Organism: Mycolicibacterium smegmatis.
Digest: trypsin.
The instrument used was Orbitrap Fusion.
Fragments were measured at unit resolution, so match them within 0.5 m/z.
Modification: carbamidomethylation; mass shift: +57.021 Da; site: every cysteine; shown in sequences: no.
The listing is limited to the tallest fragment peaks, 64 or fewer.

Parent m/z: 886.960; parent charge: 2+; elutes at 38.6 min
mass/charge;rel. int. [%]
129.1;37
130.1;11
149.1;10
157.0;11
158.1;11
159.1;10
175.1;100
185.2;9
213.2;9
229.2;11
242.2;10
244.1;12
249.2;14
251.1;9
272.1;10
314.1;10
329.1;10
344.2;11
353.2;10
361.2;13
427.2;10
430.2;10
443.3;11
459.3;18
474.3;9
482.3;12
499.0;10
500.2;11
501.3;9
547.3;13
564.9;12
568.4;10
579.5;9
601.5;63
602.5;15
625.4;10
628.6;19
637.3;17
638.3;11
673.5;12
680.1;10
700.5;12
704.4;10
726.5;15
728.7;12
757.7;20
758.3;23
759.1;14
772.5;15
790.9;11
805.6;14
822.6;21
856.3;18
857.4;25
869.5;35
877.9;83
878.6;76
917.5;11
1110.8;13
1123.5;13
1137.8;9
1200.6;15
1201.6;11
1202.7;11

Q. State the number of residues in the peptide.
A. It has 15 residues.

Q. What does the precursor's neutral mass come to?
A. 1771.905 Da, which is the difference m/z − 1.00728 multiplied by 2.

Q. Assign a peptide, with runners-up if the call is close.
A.
1) ELKEQLDTLRGEADR - near certain

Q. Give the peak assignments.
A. 157.0 y1-H2O, 158.1 y1-NH3, 175.1 y1, 272.1 y2-H2O, 344.2 y3-NH3, 353.2 b3-H2O, 361.2 y3, 459.3 y8²⁺, 482.3 b4-H2O, 500.2 b4, 547.3 y5, 628.6 b5 or y11-H2O²⁺, 637.3 y11²⁺, 822.6 y14²⁺, 856.3 b7, 877.9 precursor-H2O²⁺, 917.5 y8

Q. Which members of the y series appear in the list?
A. y1, y3, y5, y8, y11 and y14.

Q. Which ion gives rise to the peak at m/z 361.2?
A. The annotation at m/z 361.2 is y3, which stands for the last 3 residues (ADR), charge 1+.